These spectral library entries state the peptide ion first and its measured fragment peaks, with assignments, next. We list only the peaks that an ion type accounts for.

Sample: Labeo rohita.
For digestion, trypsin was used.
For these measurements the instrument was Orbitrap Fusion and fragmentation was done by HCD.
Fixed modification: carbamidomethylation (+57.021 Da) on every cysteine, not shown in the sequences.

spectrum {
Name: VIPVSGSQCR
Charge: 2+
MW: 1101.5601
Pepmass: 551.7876
#m/z	Int.	label
133.0421	6	C(cam) immonium
169.1325	69	PV-CO internal
175.1179	7	y1
185.1636	36	a2
187.1071	2	VS internal
197.1273	27	PV internal
213.1585	9	b2
284.1587	6	PVS internal
436.7029	8	y8-H2O 2+
445.7086	55	y8 2+
607.2578	12	y5
677.2641	3	y6-NH3
694.2886	100	y6
793.3555	22	y7
872.4006	2	y8-H2O
890.4073	62	y8
}
Chance of being right: 99%